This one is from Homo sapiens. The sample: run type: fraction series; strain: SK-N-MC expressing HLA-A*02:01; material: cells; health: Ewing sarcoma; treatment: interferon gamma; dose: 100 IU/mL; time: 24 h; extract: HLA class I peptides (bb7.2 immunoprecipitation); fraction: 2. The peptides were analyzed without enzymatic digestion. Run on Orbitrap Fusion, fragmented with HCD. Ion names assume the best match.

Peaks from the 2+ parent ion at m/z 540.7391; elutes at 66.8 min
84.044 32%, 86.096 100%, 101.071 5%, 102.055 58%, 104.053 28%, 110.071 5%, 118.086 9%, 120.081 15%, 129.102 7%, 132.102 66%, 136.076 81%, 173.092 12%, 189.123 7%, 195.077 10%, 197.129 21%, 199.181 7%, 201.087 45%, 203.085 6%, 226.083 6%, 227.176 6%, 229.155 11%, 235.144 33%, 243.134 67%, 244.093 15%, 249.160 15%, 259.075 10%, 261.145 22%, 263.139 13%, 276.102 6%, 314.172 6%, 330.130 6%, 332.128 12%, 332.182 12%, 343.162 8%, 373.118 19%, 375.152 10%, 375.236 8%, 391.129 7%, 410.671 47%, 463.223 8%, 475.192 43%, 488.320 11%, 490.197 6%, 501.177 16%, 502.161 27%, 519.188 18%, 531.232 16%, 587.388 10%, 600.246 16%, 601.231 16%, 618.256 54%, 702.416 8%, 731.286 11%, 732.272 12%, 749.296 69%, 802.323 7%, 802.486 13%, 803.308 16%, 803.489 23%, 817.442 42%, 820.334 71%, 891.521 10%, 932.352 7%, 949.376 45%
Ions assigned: y1 (132.102); y2 (261.145); y3 (332.182); y4 (463.223); b2 (276.102); b4 (519.188); b5 (618.256); b6 (749.296); b7 (820.334); b8 (949.376); y2-H2O (243.134); y3-H2O (314.172); b2-NH3 (259.075); b3-NH3 (373.118); b4-H2O (501.177); b4-NH3 (502.161); b5-H2O (600.246); b5-NH3 (601.231); b6-H2O (731.286); b6-NH3 (732.272); b7-H2O (802.323); b7-NH3 (803.308); b8-NH3 (932.352); a1 (101.071); AE-CO internal (173.092); AE internal (201.087); MA internal (203.085); NE-H2O internal (226.083); NE internal (244.093); MAE internal (332.128); NEV internal (343.162); M[Oxidation]NE internal (391.129); M[Oxidation]NEV internal (490.197); immonium E-H2O (84.044); immonium L/I (86.096); immonium E (102.055); immonium M (104.053)
Proposed sequence: QM[Oxidation]NEVMAEL, 99%
Monoisotopic mass: 1079.4627 Da
Precursor error: +0.8 ppm
Backbone bonds with an ion: 6 of 8
From protein: Glutaredoxin-3 (GLRX3, O76003)
Protein's organism: Homo sapiens
Neutral mass: 1079.464 Da
Order not fixed by the main ion series: Q1-M2, N3-E4
Looks chimeric with: YVDDVISRI (2+), giving b2 (263.139); y3 (375.236); y4 (488.320); y5 (587.388); y6 (702.416); y7 (817.442)